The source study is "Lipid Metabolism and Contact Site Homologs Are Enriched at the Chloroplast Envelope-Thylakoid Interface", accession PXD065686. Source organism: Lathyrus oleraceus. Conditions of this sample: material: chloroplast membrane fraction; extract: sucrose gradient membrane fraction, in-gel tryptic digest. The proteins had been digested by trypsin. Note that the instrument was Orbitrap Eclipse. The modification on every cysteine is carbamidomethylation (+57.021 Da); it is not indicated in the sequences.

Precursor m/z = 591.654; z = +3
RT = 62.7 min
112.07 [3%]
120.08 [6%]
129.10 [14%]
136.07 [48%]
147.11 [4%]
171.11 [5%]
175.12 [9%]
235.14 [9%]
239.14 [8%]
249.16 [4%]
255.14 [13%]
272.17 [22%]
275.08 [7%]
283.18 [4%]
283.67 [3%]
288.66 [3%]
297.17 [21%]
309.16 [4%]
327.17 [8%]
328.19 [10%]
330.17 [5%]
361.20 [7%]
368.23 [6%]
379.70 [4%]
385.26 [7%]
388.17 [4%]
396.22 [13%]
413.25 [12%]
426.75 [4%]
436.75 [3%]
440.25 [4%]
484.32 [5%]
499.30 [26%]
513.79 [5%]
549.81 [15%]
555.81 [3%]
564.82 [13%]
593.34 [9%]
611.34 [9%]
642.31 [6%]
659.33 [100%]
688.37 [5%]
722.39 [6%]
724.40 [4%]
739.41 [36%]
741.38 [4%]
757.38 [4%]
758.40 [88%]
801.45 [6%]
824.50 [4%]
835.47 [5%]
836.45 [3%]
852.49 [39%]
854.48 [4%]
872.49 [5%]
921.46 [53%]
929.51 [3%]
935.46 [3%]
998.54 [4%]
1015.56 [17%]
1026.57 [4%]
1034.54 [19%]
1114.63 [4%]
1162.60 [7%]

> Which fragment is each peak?
175.12 is y1 +R, 272.17 is y2 +P, 385.26 is y3 +L, 499.30 is y4 +N, 659.33 is y5 +C, 330.17 is y5(2+), 758.40 is y6 +V, 379.70 is y6(2+), 921.46 is y7 +Y, 1034.54 is y8 +L, 1162.60 is y9 +Q, 413.25 is b4, 611.34 is b6 +PT, 739.41 is b7 +Q, 852.49 is b8 +L, 426.75 is b8(2+), 1015.56 is b9 +Y, 1114.63 is b10 +V, 255.14 is y2-NH3, 368.23 is y3-NH3, 642.31 is y5-NH3, 757.38 is y13-H2O(2+), 396.22 is b4-NH3, 593.34 is b6-H2O, 297.17 is b6-H2O(2+), 722.39 is b7-NH3, 361.20 is b7-H2O(2+), 835.47 is b8-NH3, 998.54 is b9-NH3, 824.50 is a8, 171.11 is internal-LG, 275.08 is internal-CN, 309.16 is internal-PTQ-H2O, 327.17 is internal-PTQ, 388.17 is internal-CNL, 440.25 is internal-PTQL, 136.07 is immonium Y

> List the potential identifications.
KLGNPTQLYVCNLPR (confident)

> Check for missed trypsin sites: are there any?
Count: 1. Location: after K1.

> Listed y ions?
y1, y2, y3, y4, y5, y6, y7, y8 and y9.